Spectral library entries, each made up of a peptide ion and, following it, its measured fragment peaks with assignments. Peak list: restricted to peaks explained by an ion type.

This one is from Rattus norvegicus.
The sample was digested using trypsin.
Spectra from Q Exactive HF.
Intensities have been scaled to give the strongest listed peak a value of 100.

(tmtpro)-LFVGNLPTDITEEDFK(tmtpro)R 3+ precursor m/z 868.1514
```
120.081 <2.3> Imm-F
172.072 <2.0> int. GN
175.119 <6.5> y1
271.140 <2.0> int. VGN
305.214 <7.2> whole tag
314.135 <4.3> int. PTD
377.748 <6.6> y3(2+)
390.304 <6.8> a1
418.298 <22.0> b1
537.372 <2.4> a2
565.367 <20.8> b2
636.441 <2.8> a3
664.436 <16.0> b3
721.457 <10.1> b4
754.490 <10.6> y3
807.505 <3.8> a5
835.499 <31.6> b5
920.589 <5.4> a6
948.584 <24.6> b6
998.559 <7.6> y5
1127.602 <5.5> y6
1228.650 <14.1> y7
1261.712 <6.3> b9
1341.734 <24.2> y8
1456.760 <5.7> y9
1557.808 <5.5> y10
1636.848 <3.2> y11-H2O
1654.861 <64.6> y11
1767.945 <9.4> y12
1881.983 <5.2> y13
1920.990 <1.9> y14-H2O
1939.010 <18.4> y14
2038.078 <8.4> y15
2167.125 <2.1> y16-H2O
2185.147 <12.5> y16
2602.437 <100.0> prec
```
Confidence: firm, 99%

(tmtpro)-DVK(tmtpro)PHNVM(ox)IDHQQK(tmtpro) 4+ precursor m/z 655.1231
```
110.071 <61.2> Imm-H
305.215 <24.7> whole tag
420.241 <30.0> b1
451.320 <58.5> y1
562.351 <21.8> y2-NH3
579.379 <71.0> y2
689.429 <20.5> y3-H2O
690.411 <21.9> y3-NH3
707.438 <51.6> y3
844.497 <67.8> y4
951.612 <73.6> b3
959.522 <29.4> y5
1155.649 <16.0> y7-CH4SO
1185.725 <33.5> b5
1254.717 <14.6> y8-CH4SO
1271.773 <17.1> a6
1299.767 <61.1> b6
1370.841 <46.0> a7
1398.836 <56.1> b7
1481.874 <41.1> b8-CH4SO
1545.872 <18.4> b8
1546.875 <20.4> b8 isotope
1666.869 <15.8> y11
1709.984 <100.0> b10-CH4SO
1773.980 <59.4> b10
1847.047 <28.4> b11-CH4SO
1911.045 <18.1> b11
1975.104 <38.2> b12-CH4SO
2039.100 <14.0> b12
```
Confidence: firm, 99%

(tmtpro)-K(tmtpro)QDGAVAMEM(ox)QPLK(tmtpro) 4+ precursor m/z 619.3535
```
259.075 <4.2> int. EM(ox)-H2O
277.085 <7.8> int. EM(ox)
305.215 <13.1> whole tag
451.320 <59.5> y1
564.404 <21.9> y2
661.457 <92.0> y3
771.506 <8.2> y4-H2O
772.490 <10.8> y4-NH3
980.602 <16.5> b3
1037.624 <11.6> b4
1080.666 <11.0> a5
1108.661 <78.2> b5
1179.735 <15.4> a6
1207.730 <95.6> b6
1278.767 <100.0> b7
1409.806 <3.8> b8
1538.852 <4.8> b9
1621.897 <4.4> b10-CH4SO
1685.883 <6.7> b10
```
Confidence: good, 90%
Other contenders: (tmtpro)-K(tmtpro)QDGAVAM(ox)EMQPLK(tmtpro) (speculative, 5%)

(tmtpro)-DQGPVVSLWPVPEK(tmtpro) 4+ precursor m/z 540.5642
```
159.092 <41.6> Imm-W
169.097 <1.4> int. VS-H2O
169.134 <15.3> int. PV-CO
173.128 <1.6> int. SL-CO
187.108 <1.3> int. VS
197.128 <3.4> int. PV
199.108 <4.7> int. PE-CO
201.123 <1.2> int. SL
227.103 <2.7> int. PE
256.144 <2.6> int. WP-CO
284.140 <1.3> int. WP
296.197 <1.4> int. PVV
300.171 <1.3> int. LW
305.214 <2.9> whole tag
383.208 <3.4> int. WPV
387.203 <1.4> int. SLW
420.241 <9.0> b1
451.320 <22.6> y1
548.300 <9.0> b2
562.353 <2.4> y2-H2O
580.363 <18.8> y2
587.312 <1.3> b3-H2O
588.294 <3.3> b3-NH3
605.322 <49.4> b3
659.405 <2.0> y3-H2O
677.416 <100.0> y3
682.393 <3.2> int. PVVSLW
685.347 <1.6> b4-NH3
702.374 <12.4> b4
773.448 <17.5> a5
776.483 <2.1> y4
784.417 <2.1> b5-NH3
801.443 <36.9> b5
873.536 <4.7> y5
900.512 <15.5> b6
969.533 <32.7> b7-H2O
987.543 <15.3> b7
1072.634 <2.2> a8
1082.617 <7.0> b8-H2O
1100.628 <14.0> b8
1286.707 <8.8> b9
```
Confidence: firm, 99%